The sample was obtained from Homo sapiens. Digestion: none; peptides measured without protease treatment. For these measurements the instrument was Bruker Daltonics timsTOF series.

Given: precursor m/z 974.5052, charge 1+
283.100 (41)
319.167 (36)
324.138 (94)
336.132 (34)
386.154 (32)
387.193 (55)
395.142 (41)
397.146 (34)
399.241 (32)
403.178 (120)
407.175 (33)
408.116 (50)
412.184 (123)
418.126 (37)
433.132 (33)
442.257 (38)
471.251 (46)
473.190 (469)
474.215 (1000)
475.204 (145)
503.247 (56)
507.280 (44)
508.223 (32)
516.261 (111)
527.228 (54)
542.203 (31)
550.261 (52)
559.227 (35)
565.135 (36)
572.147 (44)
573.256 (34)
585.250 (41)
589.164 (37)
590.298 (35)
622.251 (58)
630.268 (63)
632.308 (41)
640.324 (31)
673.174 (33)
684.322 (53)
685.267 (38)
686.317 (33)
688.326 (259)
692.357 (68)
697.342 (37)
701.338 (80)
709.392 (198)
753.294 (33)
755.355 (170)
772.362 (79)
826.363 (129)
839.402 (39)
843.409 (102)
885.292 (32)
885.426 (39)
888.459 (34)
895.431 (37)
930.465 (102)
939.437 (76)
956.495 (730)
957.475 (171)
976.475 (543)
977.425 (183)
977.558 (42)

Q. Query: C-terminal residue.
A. Leucine or isoleucine (L/I).

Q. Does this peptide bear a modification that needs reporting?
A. No modifications to list.

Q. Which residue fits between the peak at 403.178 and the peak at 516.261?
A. Measured gap 113.083 versus residue mass 113.084: a match to leucine or isoleucine (L/I).

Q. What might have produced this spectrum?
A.
1. QHHLGQAAL - 99%

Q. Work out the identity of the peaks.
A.
- 956.495: p-H2O
- 709.392: y7
- 957.475: p-NH3
- 755.355: b7-NH3
- 403.178: b3
- 516.261: b4
- 843.409: b8
- 701.338: b6
- 692.357: y7-NH3